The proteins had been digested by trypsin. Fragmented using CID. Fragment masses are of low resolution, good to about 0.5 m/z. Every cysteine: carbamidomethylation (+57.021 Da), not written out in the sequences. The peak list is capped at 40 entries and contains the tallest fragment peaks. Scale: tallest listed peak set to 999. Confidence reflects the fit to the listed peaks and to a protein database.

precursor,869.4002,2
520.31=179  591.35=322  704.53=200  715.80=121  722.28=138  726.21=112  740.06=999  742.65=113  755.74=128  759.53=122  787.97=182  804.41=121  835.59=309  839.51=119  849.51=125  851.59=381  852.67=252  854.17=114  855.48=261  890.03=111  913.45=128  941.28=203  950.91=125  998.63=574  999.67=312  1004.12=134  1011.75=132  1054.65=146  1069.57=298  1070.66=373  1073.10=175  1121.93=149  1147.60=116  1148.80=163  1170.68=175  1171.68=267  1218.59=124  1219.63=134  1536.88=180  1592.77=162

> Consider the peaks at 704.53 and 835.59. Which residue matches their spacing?
The observed gap, 131.06, agrees with the residue mass of methionine (M), 131.04.

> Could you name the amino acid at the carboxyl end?
That is lysine (K).

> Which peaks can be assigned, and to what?
520.31 -> y4 | 591.35 -> y5 +A | 704.53 -> y6 +L | 835.59 -> y7 +M | 998.63 -> y8 +Y | 1069.57 -> y9 +A | 1170.68 -> y10 +T | 740.06 -> b7 | 1147.60 -> b10 +YML | 1218.59 -> b11 +A | 759.53 -> y13-H2O++ | 722.28 -> b7-H2O | 999.67 -> y8 isotope

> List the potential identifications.
AMSDYTAYMLAEMLK
Certainty: 99%

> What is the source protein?
Penicillin binding protein 2 (pbpB, A0A0H3KCS5), residues 547 to 561.

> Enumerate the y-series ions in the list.
y4, y5, y6, y7, y8, y9 and y10.

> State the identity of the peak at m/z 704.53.
The annotation at m/z 704.53 is y6, which stands for the last 6 residues (LAEMLK), charge 1+.

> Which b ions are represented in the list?
b7, b10 and b11.